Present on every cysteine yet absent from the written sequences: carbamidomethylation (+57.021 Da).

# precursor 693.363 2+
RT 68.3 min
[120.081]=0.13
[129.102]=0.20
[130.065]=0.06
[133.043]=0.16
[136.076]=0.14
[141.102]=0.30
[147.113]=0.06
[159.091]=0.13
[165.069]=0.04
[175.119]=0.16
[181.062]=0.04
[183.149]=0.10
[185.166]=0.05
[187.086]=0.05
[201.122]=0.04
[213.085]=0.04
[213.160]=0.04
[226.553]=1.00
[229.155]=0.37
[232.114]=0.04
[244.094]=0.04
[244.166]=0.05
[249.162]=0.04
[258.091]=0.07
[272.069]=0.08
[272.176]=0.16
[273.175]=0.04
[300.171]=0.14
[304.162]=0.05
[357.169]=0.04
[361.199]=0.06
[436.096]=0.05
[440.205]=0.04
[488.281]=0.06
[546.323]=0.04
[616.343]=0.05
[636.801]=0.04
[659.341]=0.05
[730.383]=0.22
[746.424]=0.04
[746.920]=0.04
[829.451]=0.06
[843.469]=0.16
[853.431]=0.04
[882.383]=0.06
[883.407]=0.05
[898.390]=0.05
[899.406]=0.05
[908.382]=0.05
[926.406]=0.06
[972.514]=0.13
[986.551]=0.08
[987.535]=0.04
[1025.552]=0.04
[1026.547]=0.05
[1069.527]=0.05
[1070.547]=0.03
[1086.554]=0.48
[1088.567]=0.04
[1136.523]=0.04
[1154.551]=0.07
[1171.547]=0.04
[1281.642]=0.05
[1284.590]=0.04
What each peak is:
- 175.119: y1 +R
- 304.162: y2 +E
- 488.281: y4 +AI
- 616.343: y5 +Q
- 730.383: y6 +N
- 843.469: y7 +L
- 972.514: y8 +E
- 1086.554: y9 +N
- 300.171: b2 +LW
- 1069.527: y9-17
- 272.176: a2
- 159.091: imm. W
Ranked matches:
1. LWNELNQAIER (0.99)
Modifications: none; Calculated monoisotopic mass: 1384.7099 Da; Explained intensity: 28%; Organism: Fervidobacterium pennivorans

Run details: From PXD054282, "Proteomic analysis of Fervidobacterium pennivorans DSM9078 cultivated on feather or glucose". Sample: Fervidobacterium pennivorans DSM 9078. The sample: strain: DSM 9078; genome: CP003260. Proteins were cut into peptides with trypsin. The peptides were measured on Orbitrap Exploris 480.